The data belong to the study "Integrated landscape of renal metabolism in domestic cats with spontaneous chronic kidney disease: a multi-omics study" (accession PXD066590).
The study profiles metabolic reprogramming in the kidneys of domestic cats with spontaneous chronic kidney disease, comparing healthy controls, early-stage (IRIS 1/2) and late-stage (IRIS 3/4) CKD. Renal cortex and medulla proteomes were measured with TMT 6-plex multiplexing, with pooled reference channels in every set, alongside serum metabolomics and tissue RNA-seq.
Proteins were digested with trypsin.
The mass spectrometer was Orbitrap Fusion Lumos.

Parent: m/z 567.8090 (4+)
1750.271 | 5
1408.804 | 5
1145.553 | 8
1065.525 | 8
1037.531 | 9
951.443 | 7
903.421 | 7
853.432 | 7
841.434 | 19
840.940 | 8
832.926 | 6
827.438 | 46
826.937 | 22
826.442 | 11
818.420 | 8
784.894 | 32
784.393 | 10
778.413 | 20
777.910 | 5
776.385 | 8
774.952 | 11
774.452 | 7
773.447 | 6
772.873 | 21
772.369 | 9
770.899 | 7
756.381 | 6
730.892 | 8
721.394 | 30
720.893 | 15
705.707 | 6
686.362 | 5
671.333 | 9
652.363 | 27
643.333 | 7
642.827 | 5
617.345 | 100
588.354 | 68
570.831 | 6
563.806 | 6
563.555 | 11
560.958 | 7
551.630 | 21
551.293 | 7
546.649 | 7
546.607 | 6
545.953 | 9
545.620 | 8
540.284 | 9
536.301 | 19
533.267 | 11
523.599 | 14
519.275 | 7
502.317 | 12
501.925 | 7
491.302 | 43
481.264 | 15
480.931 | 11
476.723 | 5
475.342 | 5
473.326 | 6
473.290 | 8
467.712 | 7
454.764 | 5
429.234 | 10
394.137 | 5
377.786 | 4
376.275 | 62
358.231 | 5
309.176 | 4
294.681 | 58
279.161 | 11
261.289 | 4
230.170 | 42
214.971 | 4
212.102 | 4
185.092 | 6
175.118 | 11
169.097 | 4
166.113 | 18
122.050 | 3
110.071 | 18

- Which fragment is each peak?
  376.275 y1 +K(tmt), 491.302 y2 +D, 588.354 y3 +P, 294.681 y3++, 570.831 y8++, 652.363 y9++ +Y, 720.893 y10++ +H, 480.931 y10+++, 777.910 y11++ +N, 826.442 y12++ +P, 551.293 y12+++, 502.317 b3 +SGK(tmt), 617.345 b4 +D, 309.176 b4++, 784.393 b12++, 840.940 b13++ +L, 560.958 b13+++, 473.290 y2-H2O, 563.555 prec-NH3++++, 212.102 int(PN), 110.071 immonium H, 230.170 cleaved tag, 481.264 y10+++ iso1, 563.806 prec-NH3++++ iso1

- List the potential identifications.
  SGK(tmt)DPNHYRPEGLPDK(tmt) (prob. 99%)